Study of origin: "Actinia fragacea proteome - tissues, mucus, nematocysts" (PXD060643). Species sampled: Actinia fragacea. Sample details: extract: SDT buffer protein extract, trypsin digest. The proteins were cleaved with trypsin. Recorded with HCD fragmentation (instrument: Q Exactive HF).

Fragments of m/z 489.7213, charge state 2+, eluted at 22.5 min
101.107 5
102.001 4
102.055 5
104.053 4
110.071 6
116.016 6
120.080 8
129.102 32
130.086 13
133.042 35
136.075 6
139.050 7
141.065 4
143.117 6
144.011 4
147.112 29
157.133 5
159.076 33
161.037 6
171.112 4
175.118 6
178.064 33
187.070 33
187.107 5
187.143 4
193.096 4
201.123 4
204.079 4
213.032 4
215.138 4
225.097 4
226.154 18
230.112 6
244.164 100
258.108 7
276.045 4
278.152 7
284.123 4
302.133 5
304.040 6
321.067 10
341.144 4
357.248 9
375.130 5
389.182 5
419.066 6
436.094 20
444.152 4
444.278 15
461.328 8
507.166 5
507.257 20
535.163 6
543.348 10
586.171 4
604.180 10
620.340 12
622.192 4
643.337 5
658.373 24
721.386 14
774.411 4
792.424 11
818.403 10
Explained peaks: immonium K at 101.107 | y1-H2O at 129.102 | y1-NH3 at 130.086 | a1 at 133.042 | y1 at 147.112 | internal-VS at 187.107 | internal-SL at 201.123 | y2-H2O at 226.154 | y2 at 244.164 | internal-DVS-H2O at 284.123 | internal-DVS at 302.133 | b2 at 321.067 | y3 at 357.248 | internal-C[Carbamidomethyl]DV at 375.130 | b3 at 436.094 | y4 at 444.278 | a4 at 507.166 | b4 at 535.163 | y5 at 543.348 | b5-H2O at 604.180 | b5 at 622.192 | y6 at 658.373 | y7 at 818.403
Putative IDs:
  C[Carbamidomethyl]C[Carbamidomethyl]DVSLPK, probability 99%
Modified residues: carbamidomethylation on C1 and carbamidomethylation on C2 | Formula: C39H67N11O14S2 | Monoisotopic mass: 977.4310 Da | Error: -3.1 ppm | Intensity explained: 53% | Bond coverage: 7 of 7 | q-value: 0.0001 | Protein match: Protein LONG AFTER FAR-RED 3-like (LOC116297301, A0A6P8I8H4) | Cleavage: one end was not made by the enzyme